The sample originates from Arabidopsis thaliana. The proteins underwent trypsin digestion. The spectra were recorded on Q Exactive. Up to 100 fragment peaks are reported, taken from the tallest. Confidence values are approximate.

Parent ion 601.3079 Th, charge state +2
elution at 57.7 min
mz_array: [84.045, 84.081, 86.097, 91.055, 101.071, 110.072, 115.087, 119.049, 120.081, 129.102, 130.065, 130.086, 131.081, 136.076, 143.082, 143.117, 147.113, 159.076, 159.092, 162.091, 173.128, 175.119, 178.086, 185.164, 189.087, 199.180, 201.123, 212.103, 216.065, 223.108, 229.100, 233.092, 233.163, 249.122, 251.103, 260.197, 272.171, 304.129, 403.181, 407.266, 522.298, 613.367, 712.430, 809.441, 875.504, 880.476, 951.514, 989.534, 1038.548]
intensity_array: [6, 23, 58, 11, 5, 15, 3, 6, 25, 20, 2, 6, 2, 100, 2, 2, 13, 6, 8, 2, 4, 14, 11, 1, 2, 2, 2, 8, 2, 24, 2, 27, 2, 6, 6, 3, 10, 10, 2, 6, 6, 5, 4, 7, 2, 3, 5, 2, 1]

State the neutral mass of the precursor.
The calculation (m/z − 1.00728) × 2 returns 1200.601 Da.

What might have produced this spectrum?
YSAASTVDFLK (confidence 99%)

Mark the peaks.
136.076 -> immonium Y; 86.097 -> immonium L/I; 233.092 -> b2-H2O; 120.081 -> immonium F; 223.108 -> a2; 84.081 -> immonium K-NH3; 129.102 -> y1-H2O; 147.113 -> y1; 304.129 -> b3-H2O; 809.441 -> y7; 522.298 -> y4; 251.103 -> b2; 130.086 -> y1-NH3; 407.266 -> y3; 159.076 -> internal SA; 951.514 -> y9; 173.128 -> internal TV-CO; 880.476 -> y8; 260.197 -> y2; 115.087 -> internal AA-CO; 403.181 -> internal STVD; 143.082 -> internal AA; 131.081 -> internal SA-CO; 189.087 -> internal ST; 201.123 -> internal TV; 1038.548 -> y10

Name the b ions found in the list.
b2.

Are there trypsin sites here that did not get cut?
Zero.

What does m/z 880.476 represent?
m/z 880.476: y8, the last 8 residues (ASTVDFLK), charge 1+.